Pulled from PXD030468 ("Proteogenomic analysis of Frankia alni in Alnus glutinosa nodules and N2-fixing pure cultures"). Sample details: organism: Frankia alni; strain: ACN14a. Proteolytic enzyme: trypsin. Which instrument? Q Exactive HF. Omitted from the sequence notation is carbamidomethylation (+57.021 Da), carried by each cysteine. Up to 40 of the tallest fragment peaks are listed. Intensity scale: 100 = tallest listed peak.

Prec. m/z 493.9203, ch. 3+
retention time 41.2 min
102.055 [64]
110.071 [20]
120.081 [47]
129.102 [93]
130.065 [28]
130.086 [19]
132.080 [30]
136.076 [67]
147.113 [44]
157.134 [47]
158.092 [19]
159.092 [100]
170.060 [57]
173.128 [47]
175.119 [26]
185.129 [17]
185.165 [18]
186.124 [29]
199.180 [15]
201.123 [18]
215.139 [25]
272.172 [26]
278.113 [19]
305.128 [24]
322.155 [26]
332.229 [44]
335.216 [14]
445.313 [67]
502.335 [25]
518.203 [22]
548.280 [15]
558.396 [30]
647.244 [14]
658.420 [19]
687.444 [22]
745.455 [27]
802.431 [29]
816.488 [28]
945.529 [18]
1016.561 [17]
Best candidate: WYNAEEEILGKK
Confidence in the match: 99%
Other possibilities: nothing close
Modifications: none | Calculated mass: 1478.7405 Da | Bond coverage: 8 of 11 | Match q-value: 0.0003 | Observed mass: 1478.739 Da
Ions assigned: {"y1": 147.113, "y3": 332.229, "y4": 445.313, "y5": 558.396, "y6": 687.444, "y7": 816.488, "y8": 945.529, "y9": 1016.561, "y1-18": 129.102, "y1-17": 130.086, "y6-18^2": 335.216, "b4-17": 518.203, "b5-17": 647.244, "a2": 322.155, "int(GK)": 186.124, "int(YN)": 278.113, "imm. E": 102.055, "imm. Y": 136.076, "imm. W": 159.092}